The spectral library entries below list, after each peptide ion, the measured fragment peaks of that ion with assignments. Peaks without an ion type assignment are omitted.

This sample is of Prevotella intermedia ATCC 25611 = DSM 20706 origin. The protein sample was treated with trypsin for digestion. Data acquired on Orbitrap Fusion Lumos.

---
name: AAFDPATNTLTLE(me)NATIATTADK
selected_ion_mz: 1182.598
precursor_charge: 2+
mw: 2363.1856
mzs: [115.086, 120.080, 143.081, 169.097, 213.087, 252.134, 263.102, 270.144, 384.187, 405.175, 434.223, 485.235, 535.272, 573.267, 606.309, 674.315, 719.393, 820.438, 891.477, 971.506, 972.006, 1005.525, 1148.580, 1261.664, 1262.660, 1362.710, 1475.802, 1576.840, 1577.838, 1690.894, 1791.934]
intensities: [145, 322, 173, 273, 130, 221, 293, 326, 200, 372, 381, 171, 539, 259, 999, 335, 278, 335, 378, 175, 260, 511, 873, 397, 424, 954, 432, 168, 219, 318, 227]
label: ["a2", "F immonium", "b2", "PA internal", "DP internal", "PAT-H2O internal", "FD internal", "PAT internal", "PATN internal", "b4", "y4", "PATNT internal", "y5", "b6", "y6", "b7", "y7", "y8", "y9", "y19-H2O²⁺", "y19-NH3²⁺", "y10", "y11", "y12", "y12 13C", "y13", "y14", "y15", "y15 13C", "y16", "y17"]
P(correct): 0.90

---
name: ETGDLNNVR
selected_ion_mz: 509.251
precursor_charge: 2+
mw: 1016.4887
mzs: [84.044, 86.096, 102.054, 145.060, 158.092, 159.076, 173.055, 175.118, 201.123, 203.102, 213.086, 229.117, 231.097, 270.108, 274.103, 274.187, 308.181, 371.203, 385.135, 388.230, 444.730, 485.246, 498.219, 502.272, 598.331, 615.356, 713.358, 730.383, 769.395, 770.383, 787.405, 888.451]
intensities: [50, 268, 99, 25, 24, 50, 39, 370, 68, 269, 282, 26, 126, 53, 69, 203, 63, 41, 390, 382, 34, 167, 34, 982, 83, 699, 25, 243, 61, 75, 999, 78]
label: ["E-H2O immonium", "L/I immonium", "a1", "GD-CO internal", "y1-NH3", "TG internal", "GD internal", "y1", "DL-CO internal", "a2", "b2-H2O", "DL internal", "b2", "b3-H2O", "TGD internal", "y2", "y5²⁺", "y3-NH3", "b4-H2O", "y3", "y8²⁺", "y4-NH3", "b5-H2O", "y4", "y5-NH3", "y5", "y6-NH3", "y6", "y7-H2O", "y7-NH3", "y7", "y8"]
P(correct): 0.99